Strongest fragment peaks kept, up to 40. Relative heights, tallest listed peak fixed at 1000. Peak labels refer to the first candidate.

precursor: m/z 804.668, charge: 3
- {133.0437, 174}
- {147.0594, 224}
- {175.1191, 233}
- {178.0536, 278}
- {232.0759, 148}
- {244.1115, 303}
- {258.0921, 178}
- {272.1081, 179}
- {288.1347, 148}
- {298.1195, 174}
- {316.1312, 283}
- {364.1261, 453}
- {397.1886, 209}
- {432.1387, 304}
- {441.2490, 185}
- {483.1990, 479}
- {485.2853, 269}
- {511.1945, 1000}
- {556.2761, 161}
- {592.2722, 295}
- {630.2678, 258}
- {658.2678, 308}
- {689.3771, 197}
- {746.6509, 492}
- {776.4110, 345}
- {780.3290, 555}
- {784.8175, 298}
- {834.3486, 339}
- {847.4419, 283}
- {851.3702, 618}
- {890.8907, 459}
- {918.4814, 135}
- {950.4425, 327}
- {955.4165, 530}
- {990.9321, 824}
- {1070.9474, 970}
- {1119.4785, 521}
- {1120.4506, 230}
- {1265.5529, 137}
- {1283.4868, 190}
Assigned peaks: 175.12 (y(1) +R), 1283.49 (y(11)), 784.82 (y(13)^2 +RE), 834.35 (y(14)^2 +V), 890.89 (y(15)^2 +L), 955.42 (y(16)^2 +E), 990.93 (y(17)^2 +A), 1070.95 (y(18)^2 +C(cam)), 1119.48 (y(19)^2 +P), 746.65 (y(19)^3), 272.11 (b(2) +(carb)-MP), 432.14 (b(3) +C(cam)), 288.13 (y(5)-NH3^2), 147.06 (a(1)), 244.11 (a(2)), 232.08 (internal-C(cam)A), 258.09 (internal-PC(cam)), 133.04 (Imm-C(cam))
ID: (carb)-MPC(cam)AELVREPGC(cam)GC(cam)C(cam)SVC(cam)AR (0.35)

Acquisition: organism=Homo sapiens. Recorded for this sample: material: conditioned medium; extract: GFP-trap immunoprecipitation after DTBP cross-linking. The protease here was trypsin. Tandem mass spectra were obtained on Q Exactive HF by means of HCD fragmentation.